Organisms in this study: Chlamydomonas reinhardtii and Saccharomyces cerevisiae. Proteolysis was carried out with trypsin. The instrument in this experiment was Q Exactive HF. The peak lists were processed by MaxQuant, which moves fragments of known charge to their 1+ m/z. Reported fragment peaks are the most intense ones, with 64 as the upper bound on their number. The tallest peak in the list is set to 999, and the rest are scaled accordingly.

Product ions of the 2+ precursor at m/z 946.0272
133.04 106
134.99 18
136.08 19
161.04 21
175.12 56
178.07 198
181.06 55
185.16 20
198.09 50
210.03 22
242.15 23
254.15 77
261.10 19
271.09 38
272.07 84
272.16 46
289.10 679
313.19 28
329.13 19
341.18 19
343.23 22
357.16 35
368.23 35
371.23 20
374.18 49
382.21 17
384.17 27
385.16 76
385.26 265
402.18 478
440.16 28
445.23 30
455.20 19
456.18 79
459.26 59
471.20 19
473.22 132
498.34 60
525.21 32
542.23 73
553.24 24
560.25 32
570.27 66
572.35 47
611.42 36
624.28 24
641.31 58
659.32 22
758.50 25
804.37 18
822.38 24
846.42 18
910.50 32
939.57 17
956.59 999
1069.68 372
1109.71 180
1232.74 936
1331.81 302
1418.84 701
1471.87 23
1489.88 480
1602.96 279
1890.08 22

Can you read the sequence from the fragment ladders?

Precursor m/z 946.0272, charge 2+, neutral mass 1890.040 Da.

The y-ion series, read from the C-terminus, with a start of 19.018 (water plus a proton):
y1 175.12: +156.10 = R
y3 385.26: +210.14 = a gap that may be L/I + P (this step gives no order)
y4 498.34: +113.08 = L/I
y5 611.42: +113.08 = L/I
y6 758.50: +147.08 = F
y8 956.59: +198.09 = a gap that may be P + T (this step gives no order)
y9 1069.68: +113.09 = L/I
y10 1232.74: +163.06 = Y
y11 1331.81: +99.07 = V
y12 1418.84: +87.03 = S
y13 1489.88: +71.04 = A
y14 1602.96: +113.08 = L/I
From the end of the y ladder to the whole peptide (MH+): 288.09 = a gap that may be C(+57.02) + Q (this step gives no order)

b series from the N-terminal end, starting value H+ (1.007):
b2 289.10: +288.09 = a gap that may be C(+57.02) + Q (this step gives no order)
b3 402.18: +113.08 = L/I
b4 473.22: +71.04 = A
b5 560.25: +87.03 = S
b6 659.32: +99.07 = V
b7 822.38: +163.06 = Y

So far the sequence reads [gap 288.09]LASVYL[gap 198.09]FLL[gap 210.14]R, with masses in place of the unread parts. Leu and Ile weigh the same, so both are written L.

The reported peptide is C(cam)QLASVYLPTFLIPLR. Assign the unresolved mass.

288.09 Da is C(cam)Q, whose residues add up to 288.089.
198.09 Da is PT, whose residues add up to 198.100.
210.14 Da is PL, whose residues add up to 210.137.
Peptide mass: 1890.044 Da (calculated).

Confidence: almost certain, 99%
Matched peaks: 133.04 [a_1], 136.08 [immonium Y], 175.12 [y_1], 242.15 [internal QL], 254.15 [internal LAS-H2O], 261.10 [a_2], 271.09 [b_2-H2O], 272.07 [b_2-NH3], 272.16 [internal LAS], 289.10 [b_2], 313.19 [internal QLA], 368.23 [y_3-NH3], 371.23 [internal LASV], 374.18 [a_3], 384.17 [b_3-H2O], 385.16 [b_3-NH3], 385.26 [y_3], 402.18 [b_3], 455.20 [b_4-H2O], 459.26 [internal LPTF], 473.22 [b_4], 498.34 [y_4], 542.23 [b_5-H2O], 560.25 [b_5], 572.35 [internal PTFLI], 611.42 [y_5], 641.31 [b_6-H2O], 659.32 [b_6], 758.50 [y_6], 804.37 [b_7-H2O], 822.38 [b_7], 939.57 [y_8-NH3], 956.59 [y_8], 1069.68 [y_9], 1232.74 [y_10], 1331.81 [y_11], 1418.84 [y_12], 1471.87 [y_13-H2O], 1489.88 [y_13], 1602.96 [y_14]